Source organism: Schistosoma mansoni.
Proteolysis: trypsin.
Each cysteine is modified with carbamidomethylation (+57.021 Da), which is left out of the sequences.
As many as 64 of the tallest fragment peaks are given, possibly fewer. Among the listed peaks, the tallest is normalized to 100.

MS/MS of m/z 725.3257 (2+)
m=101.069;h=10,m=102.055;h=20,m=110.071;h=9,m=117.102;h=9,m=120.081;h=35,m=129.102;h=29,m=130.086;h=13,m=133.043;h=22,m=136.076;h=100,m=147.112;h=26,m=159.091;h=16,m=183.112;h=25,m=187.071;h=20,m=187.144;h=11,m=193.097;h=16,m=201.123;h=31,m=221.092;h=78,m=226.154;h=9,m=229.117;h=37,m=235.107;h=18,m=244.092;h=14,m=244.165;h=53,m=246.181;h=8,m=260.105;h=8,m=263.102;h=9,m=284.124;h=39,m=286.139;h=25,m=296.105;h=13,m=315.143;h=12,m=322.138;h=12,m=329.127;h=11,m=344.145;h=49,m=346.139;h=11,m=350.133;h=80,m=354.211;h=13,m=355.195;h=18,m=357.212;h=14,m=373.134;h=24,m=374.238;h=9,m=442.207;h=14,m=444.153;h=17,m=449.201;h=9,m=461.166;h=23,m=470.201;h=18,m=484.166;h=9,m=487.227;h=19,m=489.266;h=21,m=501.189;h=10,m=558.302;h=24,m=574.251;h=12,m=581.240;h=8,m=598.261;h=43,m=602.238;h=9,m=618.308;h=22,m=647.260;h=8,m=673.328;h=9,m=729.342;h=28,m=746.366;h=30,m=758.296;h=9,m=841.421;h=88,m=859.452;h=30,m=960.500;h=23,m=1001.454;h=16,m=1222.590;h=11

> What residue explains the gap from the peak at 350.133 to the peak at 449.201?
A gap of 99.068 fits valine (V), residue mass 99.068.

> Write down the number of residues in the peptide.
Peptide length = 12 residues.

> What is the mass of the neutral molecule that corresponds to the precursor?
Using (m/z − 1.00728) × 2, the mass is 1448.637 Da.

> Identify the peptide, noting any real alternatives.
YGEVCPADWQPK - 0.99

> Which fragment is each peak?
102.06: imm. E; 129.10: y1-18; 130.09: y1-17; 133.04: imm. C(cam); 136.08: imm. Y; 147.11: y1; 159.09: imm. W; 193.10: a2; 221.09: b2; 226.15: y2-18; 244.17: y2; 284.12: internal PAD; 286.14: internal GEV; 322.14: a3; 329.13: internal CPA; 350.13: b3; 354.21: y3-18; 355.20: y3-17; 444.15: internal CPAD; 449.20: b4; 470.20: internal PADW; 558.30: y4; 598.26: internal PADWQ; 673.33: y5; 841.42: y7; 1001.45: y8

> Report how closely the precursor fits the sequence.
m/z calculated: 725.3270. Resulting error: -1.8 ppm.